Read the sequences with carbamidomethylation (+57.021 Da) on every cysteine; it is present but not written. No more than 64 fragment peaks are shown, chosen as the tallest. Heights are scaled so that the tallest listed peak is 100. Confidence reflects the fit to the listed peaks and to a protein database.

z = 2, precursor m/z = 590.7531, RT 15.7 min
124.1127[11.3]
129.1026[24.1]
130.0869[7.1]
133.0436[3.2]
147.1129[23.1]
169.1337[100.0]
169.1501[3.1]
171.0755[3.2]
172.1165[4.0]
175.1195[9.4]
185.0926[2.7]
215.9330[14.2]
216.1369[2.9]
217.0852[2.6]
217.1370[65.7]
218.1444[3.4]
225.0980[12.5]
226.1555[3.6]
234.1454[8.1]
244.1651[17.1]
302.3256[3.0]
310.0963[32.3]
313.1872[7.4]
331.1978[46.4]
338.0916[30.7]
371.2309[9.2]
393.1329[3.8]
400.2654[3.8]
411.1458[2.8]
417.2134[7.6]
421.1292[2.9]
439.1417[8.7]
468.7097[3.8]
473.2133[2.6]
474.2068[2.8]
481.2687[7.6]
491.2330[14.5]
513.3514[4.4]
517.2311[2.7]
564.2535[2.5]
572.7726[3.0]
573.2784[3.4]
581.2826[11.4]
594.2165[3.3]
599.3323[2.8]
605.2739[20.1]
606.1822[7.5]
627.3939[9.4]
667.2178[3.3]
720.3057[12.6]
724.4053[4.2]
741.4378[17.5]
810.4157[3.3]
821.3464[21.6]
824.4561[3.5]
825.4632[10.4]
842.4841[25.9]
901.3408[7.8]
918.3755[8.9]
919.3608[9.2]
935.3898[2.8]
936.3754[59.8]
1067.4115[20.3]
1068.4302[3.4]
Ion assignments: 147.1129 is y1 +K; 234.1454 is y2 +S; 331.1978 is y3 +P; 491.2330 is y4 +C; 605.2739 is y5 +N; 720.3057 is y6 +D; 821.3464 is y7 +T; 936.3754 is y8 +D; 1067.4115 is y9 +M; 129.1026 is y1-H2O; 130.0869 is y1-NH3; 216.1369 is y2-H2O; 313.1872 is y3-H2O; 473.2133 is y4-H2O; 474.2068 is y4-NH3; 217.1370 is a2; 185.0926 is internal PS; 133.0436 is immonium C(cam)
Best match: IMDTDNCPSK [0.99]
Modifications: only the fixed ones | Chemical formula: C46H77N13O19S2 | Monoisotopic mass: 1179.4900 Da | Precursor mass error: +1.4 ppm | Backbone bonds with an ion: 9 of 9 | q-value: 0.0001 | From protein: Probasin (Pbsn, O08976) | Organism: Mus musculus | Measured neutral mass: 1179.492 Da | Residues whose order the peaks leave open: none

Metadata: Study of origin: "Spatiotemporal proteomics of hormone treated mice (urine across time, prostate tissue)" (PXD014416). The origin of the sample is Mus musculus. Sample conditions: material: prostate; treatment: untreated; time: 8 weeks. Digestion of the proteins employed trypsin. Setup: Q Exactive, HCD.